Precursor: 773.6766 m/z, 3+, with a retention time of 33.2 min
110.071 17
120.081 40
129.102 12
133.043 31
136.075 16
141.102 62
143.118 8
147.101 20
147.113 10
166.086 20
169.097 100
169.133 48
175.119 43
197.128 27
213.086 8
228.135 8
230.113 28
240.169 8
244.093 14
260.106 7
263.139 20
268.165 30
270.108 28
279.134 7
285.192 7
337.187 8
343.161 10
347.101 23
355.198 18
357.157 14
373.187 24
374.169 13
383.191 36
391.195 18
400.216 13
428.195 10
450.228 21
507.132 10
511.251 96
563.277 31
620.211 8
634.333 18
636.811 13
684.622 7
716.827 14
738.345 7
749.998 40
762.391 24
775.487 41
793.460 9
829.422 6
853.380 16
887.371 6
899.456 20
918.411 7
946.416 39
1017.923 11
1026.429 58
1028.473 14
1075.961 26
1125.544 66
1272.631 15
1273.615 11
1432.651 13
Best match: APVC[+57.0215]GEC[+57.0215]IC[+57.0215]FPEHQTC[+57.0215]VVR, 99%
Theoretical neutral mass: 2318.0064 Da | Error: +0.7 ppm | Bonds covered: 12 of 18 | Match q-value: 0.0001 | Measured neutral mass: 2318.008 Da | Stretches of unproven order: G5-E6, C7-I8, P11-E12, T15-V18
Peak labels:
m/z 110.071: H immonium
m/z 120.081: F immonium
m/z 133.043: C(cam) immonium
m/z 141.102: a2
m/z 169.097: b2
m/z 169.133: internal PV-CO
m/z 175.119: y1
m/z 197.128: internal PV
m/z 230.113: internal QT
m/z 240.169: a3
m/z 260.106: internal VC[+57.0215]
m/z 268.165: b3
m/z 347.101: internal C[+57.0215]GE
m/z 357.157: internal PVC[+57.0215]
m/z 373.187: y6-NH3++
m/z 374.169: internal FPE
m/z 428.195: b4
m/z 450.228: y7++
m/z 507.132: internal C[+57.0215]GEC[+57.0215]
m/z 563.277: y9++
m/z 634.333: y5
m/z 636.811: y10++
m/z 684.622: y16+++
m/z 716.827: y11++
m/z 749.998: y18+++
m/z 762.391: y6
m/z 853.380: y13++
m/z 887.371: b8
m/z 899.456: y7
m/z 946.416: y15++
m/z 1017.923: y16-NH3++
m/z 1026.429: y16++
m/z 1075.961: y17++
m/z 1125.544: y9
m/z 1432.651: y11

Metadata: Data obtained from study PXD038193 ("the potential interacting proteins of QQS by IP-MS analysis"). Sample species: Arabidopsis thaliana. Conditions of this sample: material: anthers; time: flower stage 12-15; genotype: QQS overexpression (35S:QQS-GFP); extract: anti-GFP immunoprecipitation. The protein sample was treated with trypsin for digestion. Acquisition: HCD on LTQ.